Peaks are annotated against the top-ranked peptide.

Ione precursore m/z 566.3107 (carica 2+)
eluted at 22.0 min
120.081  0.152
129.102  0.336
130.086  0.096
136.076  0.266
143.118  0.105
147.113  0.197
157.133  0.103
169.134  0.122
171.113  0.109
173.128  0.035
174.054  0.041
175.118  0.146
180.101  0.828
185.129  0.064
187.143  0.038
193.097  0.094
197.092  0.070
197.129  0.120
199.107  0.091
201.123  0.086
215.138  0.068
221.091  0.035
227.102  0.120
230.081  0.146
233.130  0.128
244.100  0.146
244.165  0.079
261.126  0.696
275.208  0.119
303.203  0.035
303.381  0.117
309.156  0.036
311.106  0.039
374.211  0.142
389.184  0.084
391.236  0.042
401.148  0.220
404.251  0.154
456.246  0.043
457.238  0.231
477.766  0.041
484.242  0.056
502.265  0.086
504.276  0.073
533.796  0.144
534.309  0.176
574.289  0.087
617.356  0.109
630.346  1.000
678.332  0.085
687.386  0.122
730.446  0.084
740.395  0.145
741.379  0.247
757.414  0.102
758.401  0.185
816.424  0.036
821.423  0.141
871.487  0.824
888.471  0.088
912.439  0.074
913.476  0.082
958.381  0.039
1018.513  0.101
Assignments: {"y1 +K": 147.11, "y3 +GV": 303.20, "y4 +T": 404.25, "y6 +PE": 630.35, "y7 +Q": 758.40, "y8 +I": 871.49, "y9 +M(ox)": 1018.51, "b2 +IM(ox)": 261.13, "b3 +I": 374.21, "b4 +Q": 502.27, "y1-H2O": 129.10, "y1-NH3": 130.09, "y7-H2O": 740.40, "y7-NH3": 741.38, "b2-CH4SO": 197.13, "a2": 233.13, "p-CH4SO 2+": 534.31, "internal-PE-CO": 199.11, "internal-PE": 227.10, "internal-M(ox)IQ": 389.18, "internal-PETGV": 484.24}
Candidate peptides:
1) IM(ox)IQPETGVK, probability 99%
Modifications: oxidation on M2 | Elemental formula: C49H86N12O16S | Calculated mass: 1130.6005 Da | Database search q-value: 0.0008 | Precursor neutral mass: 1130.607 Da | Order taken from the database: P5-E6, G8-V9

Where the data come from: The sample was digested using trypsin. Tandem mass spectra were obtained by HCD.